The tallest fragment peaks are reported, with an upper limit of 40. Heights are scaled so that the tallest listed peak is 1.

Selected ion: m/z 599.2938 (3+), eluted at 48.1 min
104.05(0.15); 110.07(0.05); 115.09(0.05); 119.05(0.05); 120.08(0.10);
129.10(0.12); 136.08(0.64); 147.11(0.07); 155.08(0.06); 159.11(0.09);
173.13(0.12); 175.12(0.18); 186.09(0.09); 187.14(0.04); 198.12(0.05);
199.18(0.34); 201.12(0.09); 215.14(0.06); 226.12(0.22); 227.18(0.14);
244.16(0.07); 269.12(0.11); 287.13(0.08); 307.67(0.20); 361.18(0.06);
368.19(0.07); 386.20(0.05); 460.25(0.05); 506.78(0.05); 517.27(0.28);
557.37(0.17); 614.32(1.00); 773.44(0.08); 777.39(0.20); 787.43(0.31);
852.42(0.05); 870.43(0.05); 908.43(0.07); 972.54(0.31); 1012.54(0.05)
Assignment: ANTVLSGGSTM[Oxidation]FPGLGDR - 90%
Molecular formula: C75H122N22O27S
Calculated monoisotopic mass: 1794.8570 Da
Error: +1.4 ppm
Explained intensity: 46%
Observed mass: 1794.860 Da
Termini: one end was not made by the enzyme
Assignments:
104.05(0.15) "imm. M"; 110.07(0.05) "?"; 115.09(0.05) "?"; 119.05(0.05) "?"; 120.08(0.10) "imm. F";
129.10(0.12) "?"; 136.08(0.64) "?"; 147.11(0.07) "?"; 155.08(0.06) "PG internal"; 159.11(0.09) "?";
173.13(0.12) "TV-CO internal"; 175.12(0.18) "y1"; 186.09(0.09) "b2"; 187.14(0.04) "?"; 198.12(0.05) "?";
199.18(0.34) "?"; 201.12(0.09) "TV internal"; 215.14(0.06) "?"; 226.12(0.22) "?"; 227.18(0.14) "?";
244.16(0.07) "?"; 269.12(0.11) "b3-H2O"; 287.13(0.08) "b3"; 307.67(0.20) "y6++"; 361.18(0.06) "?";
368.19(0.07) "b4-H2O"; 386.20(0.05) "b4"; 460.25(0.05) "y4"; 506.78(0.05) "?"; 517.27(0.28) "y5";
557.37(0.17) "?"; 614.32(1.00) "y6"; 773.44(0.08) "?"; 777.39(0.20) "?"; 787.43(0.31) "?";
852.42(0.05) "?"; 870.43(0.05) "b10-H2O"; 908.43(0.07) "y8"; 972.54(0.31) "?"; 1012.54(0.05) "?"

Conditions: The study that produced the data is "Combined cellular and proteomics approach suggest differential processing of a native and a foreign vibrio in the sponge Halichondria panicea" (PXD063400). Conditions of this sample: organism: Halichondria panicea; material: dissociated sponge cells. The protease here was trypsin. The instrument in this experiment was Q Exactive Plus; ions were fragmented by HCD.